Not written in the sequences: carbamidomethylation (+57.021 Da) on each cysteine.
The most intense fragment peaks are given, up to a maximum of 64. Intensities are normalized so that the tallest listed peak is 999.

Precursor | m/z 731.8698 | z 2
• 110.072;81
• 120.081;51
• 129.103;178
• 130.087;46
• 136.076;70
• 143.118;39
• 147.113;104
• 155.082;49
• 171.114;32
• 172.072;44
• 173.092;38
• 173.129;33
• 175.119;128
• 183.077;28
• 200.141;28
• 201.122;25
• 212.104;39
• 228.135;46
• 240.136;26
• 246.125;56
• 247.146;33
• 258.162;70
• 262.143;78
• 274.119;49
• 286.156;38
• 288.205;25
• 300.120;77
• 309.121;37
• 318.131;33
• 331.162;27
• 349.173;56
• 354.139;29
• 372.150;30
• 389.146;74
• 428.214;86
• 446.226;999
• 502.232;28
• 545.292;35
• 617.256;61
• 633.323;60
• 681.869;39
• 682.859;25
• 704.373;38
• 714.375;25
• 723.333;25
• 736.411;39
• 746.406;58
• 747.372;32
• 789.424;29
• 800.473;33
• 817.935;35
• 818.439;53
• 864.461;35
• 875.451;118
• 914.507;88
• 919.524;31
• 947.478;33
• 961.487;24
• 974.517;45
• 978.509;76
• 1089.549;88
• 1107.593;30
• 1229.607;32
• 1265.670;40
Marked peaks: {"a2": 173.092, "y1": 175.119, "b2-H2O": 183.077, "y2": 288.205, "b4-H2O": 354.139, "b4": 372.150, "y6": 736.411, "y7": 864.461, "y8-CH4SO": 914.507, "y8-NH3": 961.487, "y8": 978.509}
Plausible peptides:
1. EAGNINQSLM[Oxidation]TLR, 0.90
Cleavages seen: 6 of 12; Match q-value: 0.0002; Measured neutral mass: 1461.725 Da

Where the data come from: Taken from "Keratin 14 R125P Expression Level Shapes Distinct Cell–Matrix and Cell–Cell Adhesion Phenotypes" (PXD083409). The material is from Homo sapiens. Sample details: material: integrin adhesion complexes from keratinocytes; time: 72 h culture; extract: DTBP-crosslinked integrin adhesion complex isolation, in-gel trypsin digestion. Enzymatic digestion was performed using trypsin. The mass spectrometer was Q Exactive HF.